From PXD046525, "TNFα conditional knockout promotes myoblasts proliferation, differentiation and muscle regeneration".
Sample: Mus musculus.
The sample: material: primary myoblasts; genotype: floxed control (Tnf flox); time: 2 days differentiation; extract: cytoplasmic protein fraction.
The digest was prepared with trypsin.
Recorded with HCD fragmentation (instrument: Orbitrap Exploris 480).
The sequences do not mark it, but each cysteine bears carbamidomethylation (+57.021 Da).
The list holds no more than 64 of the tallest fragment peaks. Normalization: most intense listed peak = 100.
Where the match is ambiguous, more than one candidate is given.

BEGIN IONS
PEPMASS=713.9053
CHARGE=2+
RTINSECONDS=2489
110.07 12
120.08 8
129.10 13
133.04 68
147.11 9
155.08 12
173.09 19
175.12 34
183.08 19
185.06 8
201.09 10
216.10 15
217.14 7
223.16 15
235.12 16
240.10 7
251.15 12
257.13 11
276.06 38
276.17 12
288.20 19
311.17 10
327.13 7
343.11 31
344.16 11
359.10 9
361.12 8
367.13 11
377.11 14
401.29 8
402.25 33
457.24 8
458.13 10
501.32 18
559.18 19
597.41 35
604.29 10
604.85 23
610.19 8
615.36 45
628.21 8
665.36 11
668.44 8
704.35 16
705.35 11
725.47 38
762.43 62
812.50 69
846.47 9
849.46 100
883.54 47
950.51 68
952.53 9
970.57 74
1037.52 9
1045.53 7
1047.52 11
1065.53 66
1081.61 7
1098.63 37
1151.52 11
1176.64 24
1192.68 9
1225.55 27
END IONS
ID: LSQQSASGAPVLLR (confident)
PTMs: none; Mass error: +1.4 ppm; Intensity explained: 30%; Cleavages seen: 10 of 13; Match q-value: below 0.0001; Protein: Persulfide dioxygenase ETHE1, mitochondrial (Ethe1, Q9DCM0); Residues: 13-26; Taxon: Mus musculus; Order not shown by the fragments: L1-Q3, P10-V11
Fragment ions: y1 at 175.12, y2 at 288.20, y3 at 401.29, y5 at 597.41, y6 at 668.44, y7 at 725.47, y8 at 812.50, y9 at 883.54, y10 at 970.57, y11 at 1098.63, b4 at 457.24, y11-NH3 at 1081.61, b3-H2O at 311.17, internal-ASG at 216.10, internal-SQQ at 344.16
Another precursor seems to contribute: EACDTSFNVNLR, 2+, precursor 713.33. Ions: b2 at 201.09, b3 at 361.12, y3 at 402.25, y4 at 501.32, y5 at 615.36, y6 at 762.43, y7 at 849.46, y8 at 950.51, y9 at 1065.53